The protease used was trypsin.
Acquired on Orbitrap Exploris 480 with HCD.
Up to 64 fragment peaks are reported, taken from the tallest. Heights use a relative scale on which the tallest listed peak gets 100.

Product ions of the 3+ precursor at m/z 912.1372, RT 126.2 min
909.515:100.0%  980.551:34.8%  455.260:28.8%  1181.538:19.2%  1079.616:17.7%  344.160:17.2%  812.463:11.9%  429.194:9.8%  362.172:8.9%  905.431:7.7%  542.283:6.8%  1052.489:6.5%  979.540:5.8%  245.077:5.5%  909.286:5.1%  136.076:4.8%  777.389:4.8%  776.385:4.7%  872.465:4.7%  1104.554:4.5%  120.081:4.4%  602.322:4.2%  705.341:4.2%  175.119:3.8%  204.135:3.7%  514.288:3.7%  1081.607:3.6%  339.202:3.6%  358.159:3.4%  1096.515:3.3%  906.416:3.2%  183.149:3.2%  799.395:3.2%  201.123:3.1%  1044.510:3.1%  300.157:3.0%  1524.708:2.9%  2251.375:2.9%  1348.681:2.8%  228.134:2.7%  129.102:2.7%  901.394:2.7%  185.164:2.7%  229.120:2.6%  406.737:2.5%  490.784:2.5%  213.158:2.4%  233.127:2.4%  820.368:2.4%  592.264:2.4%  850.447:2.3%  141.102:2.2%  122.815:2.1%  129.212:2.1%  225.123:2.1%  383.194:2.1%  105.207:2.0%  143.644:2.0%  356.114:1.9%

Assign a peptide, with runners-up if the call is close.
LADEIYAEFEPYTLVAPPLGAEAVR
How sure: 0.99
Not ruled out: none found

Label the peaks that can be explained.
120.081 (immonium F); 136.076 (immonium Y); 175.119 (y(1)); 185.164 (int(LV-CO)); 213.158 (int(LV)); 229.120 (y(4)-NH3^2); 245.077 (int(DE)); 300.157 (b(3)); 339.202 (int(PLGA)); 344.160 (int(PYT-H2O)); 358.159 (int(DEI)); 362.172 (int(PYT)); 406.737 (y(8)^2); 429.194 (b(4)); 455.260 (y(9)^2); 490.784 (y(10)^2); 514.288 (a(5)); 542.283 (b(5)); 602.322 (y(6)); 705.341 (b(6)); 776.385 (b(7)); 812.463 (y(8)); 905.431 (b(8)); 909.515 (y(9)); 980.551 (y(10)); 1052.489 (b(9)); 1079.616 (y(11)); 1181.538 (b(10)); 1524.708 (b(13)-H2O)